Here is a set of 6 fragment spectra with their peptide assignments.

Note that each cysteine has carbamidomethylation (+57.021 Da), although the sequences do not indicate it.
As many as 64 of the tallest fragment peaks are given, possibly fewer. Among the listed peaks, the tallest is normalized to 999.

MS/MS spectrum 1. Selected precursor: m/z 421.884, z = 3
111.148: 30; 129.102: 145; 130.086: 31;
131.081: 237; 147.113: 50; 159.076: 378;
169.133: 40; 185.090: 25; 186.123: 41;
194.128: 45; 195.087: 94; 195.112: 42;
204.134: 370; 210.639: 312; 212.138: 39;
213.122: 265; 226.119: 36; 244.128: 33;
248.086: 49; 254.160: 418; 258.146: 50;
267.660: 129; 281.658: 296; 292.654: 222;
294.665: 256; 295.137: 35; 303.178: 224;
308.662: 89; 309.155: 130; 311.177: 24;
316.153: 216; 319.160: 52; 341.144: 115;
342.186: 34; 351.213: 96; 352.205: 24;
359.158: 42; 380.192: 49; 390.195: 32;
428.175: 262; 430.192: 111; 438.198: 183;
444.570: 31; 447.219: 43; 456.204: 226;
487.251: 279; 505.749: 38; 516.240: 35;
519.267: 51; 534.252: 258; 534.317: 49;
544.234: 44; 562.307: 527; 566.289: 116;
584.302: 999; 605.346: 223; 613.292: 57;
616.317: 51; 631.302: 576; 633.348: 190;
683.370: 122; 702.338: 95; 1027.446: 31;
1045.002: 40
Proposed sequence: PRPPNAPSQDGK
Conf.: firm, 99%
Other possibilities: nothing close
Modifications: none
Bond coverage: 9 of 11
Observed mass: 1262.630 Da
Fragment ions:
111.148: 30 [?]; 129.102: 145 [y1-18]; 130.086: 31 [y1-17];
131.081: 237 [?]; 147.113: 50 [y1]; 159.076: 378 [?];
169.133: 40 [?]; 185.090: 25 [?]; 186.123: 41 [y2-18];
194.128: 45 [?]; 195.087: 94 [?]; 195.112: 42 [?];
204.134: 370 [y2]; 210.639: 312 [?]; 212.138: 39 [?];
213.122: 265 [?]; 226.119: 36 [?]; 244.128: 33 [?];
248.086: 49 [?]; 254.160: 418 [b2]; 258.146: 50 [?];
267.660: 129 [?]; 281.658: 296 [b5^2+]; 292.654: 222 [?];
294.665: 256 [?]; 295.137: 35 [?]; 303.178: 224 [?];
308.662: 89 [b6-17^2+]; 309.155: 130 [int. PPN]; 311.177: 24 [?];
316.153: 216 [y6^2+]; 319.160: 52 [y3]; 341.144: 115 [?];
342.186: 34 [?]; 351.213: 96 [b3]; 352.205: 24 [?];
359.158: 42 [?]; 380.192: 49 [int. PPNA]; 390.195: 32 [?];
428.175: 262 [int. PSQD]; 430.192: 111 [y4-17]; 438.198: 183 [?];
444.570: 31 [?]; 447.219: 43 [y4]; 456.204: 226 [?];
487.251: 279 [?]; 505.749: 38 [y10^2+]; 516.240: 35 [y5-18];
519.267: 51 [?]; 534.252: 258 [y5]; 534.317: 49 [a5];
544.234: 44 [?]; 562.307: 527 [b5]; 566.289: 116 [?];
584.302: 999 [?]; 605.346: 223 [a6]; 613.292: 57 [y6-18];
616.317: 51 [b6-17]; 631.302: 576 [y6]; 633.348: 190 [b6];
683.370: 122 [?]; 702.338: 95 [y7]; 1027.446: 31 [?];
1045.002: 40 [?]

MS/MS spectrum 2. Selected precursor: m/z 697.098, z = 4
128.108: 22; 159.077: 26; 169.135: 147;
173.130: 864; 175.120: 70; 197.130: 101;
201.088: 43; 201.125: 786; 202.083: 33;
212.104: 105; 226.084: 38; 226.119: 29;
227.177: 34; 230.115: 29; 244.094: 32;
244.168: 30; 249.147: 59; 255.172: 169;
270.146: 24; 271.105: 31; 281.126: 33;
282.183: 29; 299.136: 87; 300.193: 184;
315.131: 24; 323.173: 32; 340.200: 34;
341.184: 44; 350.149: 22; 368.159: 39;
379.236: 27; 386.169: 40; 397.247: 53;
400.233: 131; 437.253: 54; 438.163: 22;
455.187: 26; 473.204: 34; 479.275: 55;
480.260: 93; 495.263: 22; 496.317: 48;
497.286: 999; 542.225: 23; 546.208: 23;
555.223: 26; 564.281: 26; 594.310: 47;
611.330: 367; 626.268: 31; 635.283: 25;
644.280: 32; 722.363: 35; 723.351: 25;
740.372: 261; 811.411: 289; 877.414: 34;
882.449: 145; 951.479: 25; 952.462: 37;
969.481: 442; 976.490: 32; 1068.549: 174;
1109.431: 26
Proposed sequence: SLVPVPNSSSSSSSSNSLVSAAENPPQR
Conf.: good, 90%
Other possibilities: nothing close
Modifications: none
Bond coverage: 13 of 27
Observed mass: 2784.363 Da
Fragment ions:
128.108: 22 [?]; 159.077: 26 [int. SA]; 169.135: 147 [int. VP-28];
173.130: 864 [a2]; 175.120: 70 [y1]; 197.130: 101 [int. VP];
201.088: 43 [int. AE]; 201.125: 786 [b2]; 202.083: 33 [int. NS];
212.104: 105 [int. PN]; 226.084: 38 [int. EN-18]; 226.119: 29 [int. PQ];
227.177: 34 [?]; 230.115: 29 [int. SAA]; 244.094: 32 [int. EN];
244.168: 30 [?]; 249.147: 59 [y4^2+]; 255.172: 169 [?];
270.146: 24 [?]; 271.105: 31 [?]; 281.126: 33 [int. PNS-18];
282.183: 29 [b3-18]; 299.136: 87 [int. PNS]; 300.193: 184 [b3];
315.131: 24 [int. AEN]; 323.173: 32 [int. PPQ]; 340.200: 34 [?];
341.184: 44 [?]; 350.149: 22 [?]; 368.159: 39 [?];
379.236: 27 [b4-18]; 386.169: 40 [int. PNSS]; 397.247: 53 [b4];
400.233: 131 [y3]; 437.253: 54 [?]; 438.163: 22 [?];
455.187: 26 [?]; 473.204: 34 [int. PNSSS]; 479.275: 55 [y4-18];
480.260: 93 [y4-17]; 495.263: 22 [int. PVPNS]; 496.317: 48 [b5];
497.286: 999 [y4]; 542.225: 23 [?]; 546.208: 23 [?];
555.223: 26 [?]; 564.281: 26 [?]; 594.310: 47 [?];
611.330: 367 [y5]; 626.268: 31 [?]; 635.283: 25 [?];
644.280: 32 [?]; 722.363: 35 [y6-18]; 723.351: 25 [y6-17];
740.372: 261 [y6]; 811.411: 289 [y7]; 877.414: 34 [?];
882.449: 145 [y8]; 951.479: 25 [b10-17]; 952.462: 37 [y9-17];
969.481: 442 [y9]; 976.490: 32 [?]; 1068.549: 174 [y10];
1109.431: 26 [?]

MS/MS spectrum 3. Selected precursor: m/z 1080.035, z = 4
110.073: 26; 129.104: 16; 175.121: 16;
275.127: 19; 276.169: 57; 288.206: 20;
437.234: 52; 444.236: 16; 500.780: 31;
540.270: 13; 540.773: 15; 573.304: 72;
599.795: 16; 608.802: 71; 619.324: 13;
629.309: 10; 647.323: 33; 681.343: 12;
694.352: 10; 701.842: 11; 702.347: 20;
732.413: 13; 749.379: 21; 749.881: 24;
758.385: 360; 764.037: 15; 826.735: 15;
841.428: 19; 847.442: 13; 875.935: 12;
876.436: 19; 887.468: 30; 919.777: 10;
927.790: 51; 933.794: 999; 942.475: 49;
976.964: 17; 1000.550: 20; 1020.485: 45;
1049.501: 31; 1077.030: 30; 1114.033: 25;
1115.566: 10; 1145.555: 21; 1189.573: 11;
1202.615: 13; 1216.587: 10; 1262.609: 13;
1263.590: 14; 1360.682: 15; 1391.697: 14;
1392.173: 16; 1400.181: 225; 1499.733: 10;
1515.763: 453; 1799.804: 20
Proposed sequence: [+42.0106]-RGMLTLKYPMEHGIITNWDDMEKIWHHTFYNELR
Conf.: good, 90%
Other possibilities: nothing close
Modifications: acetylation on the N-terminus
Bond coverage: 9 of 33
Observed mass: 4316.111 Da
Fragment ions:
110.073: 26 [imm(H)]; 129.104: 16 [?]; 175.121: 16 [y1];
275.127: 19 [?]; 276.169: 57 [?]; 288.206: 20 [y2];
437.234: 52 [int. IWH]; 444.236: 16 [?]; 500.780: 31 [?];
540.270: 13 [y8^2+]; 540.773: 15 [y8^2+ M+1]; 573.304: 72 [?];
599.795: 16 [y9-18^2+]; 608.802: 71 [y9^2+]; 619.324: 13 [?];
629.309: 10 [?]; 647.323: 33 [?]; 681.343: 12 [?];
694.352: 10 [y5]; 701.842: 11 [y10^2+]; 702.347: 20 [?];
732.413: 13 [?]; 749.379: 21 [y11-18^2+]; 749.881: 24 [y11-18^2+ M+1];
758.385: 360 [y11^2+]; 764.037: 15 [?]; 826.735: 15 [?];
841.428: 19 [y6]; 847.442: 13 [?]; 875.935: 12 [?];
876.436: 19 [?]; 887.468: 30 [?]; 919.777: 10 [?];
927.790: 51 [?]; 933.794: 999 [?]; 942.475: 49 [y7];
976.964: 17 [?]; 1000.550: 20 [?]; 1020.485: 45 [?];
1049.501: 31 [?]; 1077.030: 30 [?]; 1114.033: 25 [?];
1115.566: 10 [?]; 1145.555: 21 [?]; 1189.573: 11 [?];
1202.615: 13 [?]; 1216.587: 10 [y9]; 1262.609: 13 [?];
1263.590: 14 [?]; 1360.682: 15 [?]; 1391.697: 14 [?];
1392.173: 16 [?]; 1400.181: 225 [?]; 1499.733: 10 [?];
1515.763: 453 [y11]; 1799.804: 20 [?]

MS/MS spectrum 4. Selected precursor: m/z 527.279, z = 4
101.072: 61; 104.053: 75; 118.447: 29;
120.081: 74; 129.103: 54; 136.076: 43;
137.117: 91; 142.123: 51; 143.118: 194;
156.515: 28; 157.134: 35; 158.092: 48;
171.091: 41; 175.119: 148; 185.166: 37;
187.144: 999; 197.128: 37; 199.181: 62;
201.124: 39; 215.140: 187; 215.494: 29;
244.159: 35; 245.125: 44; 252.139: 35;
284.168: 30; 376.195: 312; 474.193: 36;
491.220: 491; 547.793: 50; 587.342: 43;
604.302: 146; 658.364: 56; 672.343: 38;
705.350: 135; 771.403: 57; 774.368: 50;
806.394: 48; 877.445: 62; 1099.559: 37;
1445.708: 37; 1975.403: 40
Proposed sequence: TIEELRDKIMATTIDNSR
Conf.: good, 90%
Other possibilities: nothing close
Modifications: none
Bond coverage: 8 of 17
Observed mass: 2105.087 Da
Fragment ions:
101.072: 61 [?]; 104.053: 75 [imm(M)]; 118.447: 29 [?];
120.081: 74 [?]; 129.103: 54 [?]; 136.076: 43 [?];
137.117: 91 [?]; 142.123: 51 [?]; 143.118: 194 [?];
156.515: 28 [?]; 157.134: 35 [?]; 158.092: 48 [y1-17];
171.091: 41 [?]; 175.119: 148 [y1]; 185.166: 37 [?];
187.144: 999 [a2]; 197.128: 37 [b2-18]; 199.181: 62 [?];
201.124: 39 [?]; 215.140: 187 [b2]; 215.494: 29 [?];
244.159: 35 [?]; 245.125: 44 [y2-17]; 252.139: 35 [?];
284.168: 30 [?]; 376.195: 312 [y3]; 474.193: 36 [y4-17];
491.220: 491 [y4]; 547.793: 50 [?]; 587.342: 43 [?];
604.302: 146 [y5]; 658.364: 56 [?]; 672.343: 38 [?];
705.350: 135 [y6]; 771.403: 57 [?]; 774.368: 50 [?];
806.394: 48 [y7]; 877.445: 62 [y8]; 1099.559: 37 [?];
1445.708: 37 [?]; 1975.403: 40 [?]

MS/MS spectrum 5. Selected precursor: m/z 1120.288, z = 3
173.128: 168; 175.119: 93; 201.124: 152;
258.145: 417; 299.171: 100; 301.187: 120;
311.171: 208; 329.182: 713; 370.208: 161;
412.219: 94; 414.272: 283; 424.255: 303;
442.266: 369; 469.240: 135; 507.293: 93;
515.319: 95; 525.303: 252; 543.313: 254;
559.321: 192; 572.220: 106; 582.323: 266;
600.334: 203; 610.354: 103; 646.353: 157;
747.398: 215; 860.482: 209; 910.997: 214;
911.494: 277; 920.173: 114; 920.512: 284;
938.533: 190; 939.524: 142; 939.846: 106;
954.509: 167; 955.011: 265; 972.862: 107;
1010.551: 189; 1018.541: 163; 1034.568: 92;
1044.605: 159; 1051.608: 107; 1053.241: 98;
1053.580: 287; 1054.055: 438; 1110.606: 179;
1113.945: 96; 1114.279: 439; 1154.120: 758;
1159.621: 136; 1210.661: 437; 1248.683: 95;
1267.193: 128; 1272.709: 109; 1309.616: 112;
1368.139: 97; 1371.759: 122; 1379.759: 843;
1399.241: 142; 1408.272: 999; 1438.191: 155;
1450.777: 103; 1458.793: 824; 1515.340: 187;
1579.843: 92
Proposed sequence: SLGALTGPQLLSLAQSPAGSHVLDAILTSPSVTR via the M+1 peak
Conf.: good, 90%
Other possibilities: nothing close
Modifications: none
Bond coverage: 22 of 33
Observed mass: 3357.842 Da (M+1 peak)
Fragment ions:
173.128: 168 [a2]; 175.119: 93 [y1]; 201.124: 152 [b2];
258.145: 417 [b3]; 299.171: 100 [?]; 301.187: 120 [a4];
311.171: 208 [b4-18]; 329.182: 713 [b4]; 370.208: 161 [?];
412.219: 94 [?]; 414.272: 283 [a5]; 424.255: 303 [b5-18];
442.266: 369 [b5]; 469.240: 135 [?]; 507.293: 93 [?];
515.319: 95 [a6]; 525.303: 252 [b6-18]; 543.313: 254 [b6];
559.321: 192 [y5]; 572.220: 106 [?]; 582.323: 266 [b7-18];
600.334: 203 [b7]; 610.354: 103 [?]; 646.353: 157 [y6];
747.398: 215 [y7]; 860.482: 209 [y8]; 910.997: 214 [y18^2+];
911.494: 277 [y18^2+ M+1]; 920.173: 114 [?]; 920.512: 284 [b10-18];
938.533: 190 [b10]; 939.524: 142 [?]; 939.846: 106 [?];
954.509: 167 [y19^2+]; 955.011: 265 [y19^2+ M+1]; 972.862: 107 [?];
1010.551: 189 [?]; 1018.541: 163 [y20^2+]; 1034.568: 92 [?];
1044.605: 159 [y10]; 1051.608: 107 [b11]; 1053.241: 98 [y32^3+];
1053.580: 287 [y32^3+ M+1]; 1054.055: 438 [y21^2+]; 1110.606: 179 [y22^2+];
1113.945: 96 [prec-18^3+]; 1114.279: 439 [prec-17^3+]; 1154.120: 758 [y23^2+];
1159.621: 136 [y11]; 1210.661: 437 [y24^2+]; 1248.683: 95 [?];
1267.193: 128 [y25^2+]; 1272.709: 109 [y12]; 1309.616: 112 [?];
1368.139: 97 [?]; 1371.759: 122 [?]; 1379.759: 843 [y27^2+];
1399.241: 142 [?]; 1408.272: 999 [y28^2+]; 1438.191: 155 [?];
1450.777: 103 [?]; 1458.793: 824 [y29^2+]; 1515.340: 187 [y30^2+];
1579.843: 92 [?]

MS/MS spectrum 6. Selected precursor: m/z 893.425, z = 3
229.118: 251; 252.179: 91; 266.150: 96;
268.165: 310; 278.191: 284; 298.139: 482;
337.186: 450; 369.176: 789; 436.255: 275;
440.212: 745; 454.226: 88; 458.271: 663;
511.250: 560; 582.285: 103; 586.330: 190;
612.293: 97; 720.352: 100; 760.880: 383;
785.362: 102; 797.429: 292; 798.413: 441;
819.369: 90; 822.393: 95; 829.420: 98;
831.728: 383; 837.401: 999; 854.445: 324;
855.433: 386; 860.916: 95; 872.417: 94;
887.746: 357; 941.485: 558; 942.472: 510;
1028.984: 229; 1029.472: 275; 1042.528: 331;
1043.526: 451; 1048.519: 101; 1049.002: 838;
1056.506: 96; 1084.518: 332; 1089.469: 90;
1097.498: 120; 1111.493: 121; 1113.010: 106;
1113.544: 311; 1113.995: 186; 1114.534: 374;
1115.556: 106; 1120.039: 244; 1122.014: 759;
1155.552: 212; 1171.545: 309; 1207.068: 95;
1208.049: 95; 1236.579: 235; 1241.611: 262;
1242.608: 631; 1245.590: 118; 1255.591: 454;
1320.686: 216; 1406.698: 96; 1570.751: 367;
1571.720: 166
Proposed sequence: PAPAVGEAEDKENQQATSGPN[+0.9840]QPSVR
Conf.: good, 85%
Other possibilities: PAPAVGEAEDKENQQ[+0.9840]ATSGPNQPSVR (speculative, 5%)
Positional isomers that this scan does not fully resolve.
Modifications: deamidation on N21
Bond coverage: 14 of 25
Observed mass: 2677.253 Da
Fragment ions under the best match:
229.118: 251 [?]; 252.179: 91 [?]; 266.150: 96 [b3];
268.165: 310 [int. PAV]; 278.191: 284 [?]; 298.139: 482 [?];
337.186: 450 [b4]; 369.176: 789 [?]; 436.255: 275 [b5];
440.212: 745 [?]; 454.226: 88 [int. PAVGE]; 458.271: 663 [y4];
511.250: 560 [?]; 582.285: 103 [?]; 586.330: 190 [y5];
612.293: 97 [?]; 720.352: 100 [?]; 760.880: 383 [?];
785.362: 102 [?]; 797.429: 292 [?]; 798.413: 441 [y7];
819.369: 90 [?]; 822.393: 95 [b9]; 829.420: 98 [?];
831.728: 383 [?]; 837.401: 999 [y24^3+]; 854.445: 324 [?];
855.433: 386 [y8]; 860.916: 95 [?]; 872.417: 94 [?];
887.746: 357 [prec-17^3+]; 941.485: 558 [?]; 942.472: 510 [y9];
1028.984: 229 [y19^2+]; 1029.472: 275 [?]; 1042.528: 331 [?];
1043.526: 451 [y10]; 1048.519: 101 [?]; 1049.002: 838 [?];
1056.506: 96 [?]; 1084.518: 332 [?]; 1089.469: 90 [?];
1097.498: 120 [?]; 1111.493: 121 [?]; 1113.010: 106 [y21-18^2+];
1113.544: 311 [?]; 1113.995: 186 [?]; 1114.534: 374 [y11];
1115.556: 106 [?]; 1120.039: 244 [?]; 1122.014: 759 [y21^2+];
1155.552: 212 [?]; 1171.545: 309 [y22^2+]; 1207.068: 95 [y23^2+];
1208.049: 95 [?]; 1236.579: 235 [?]; 1241.611: 262 [?];
1242.608: 631 [y12]; 1245.590: 118 [?]; 1255.591: 454 [y24^2+];
1320.686: 216 [?]; 1406.698: 96 [?]; 1570.751: 367 [?];
1571.720: 166 [?]

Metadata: Taxonomy: Homo sapiens. Enzymatic digestion was performed using trypsin. Fragmentation type: HCD.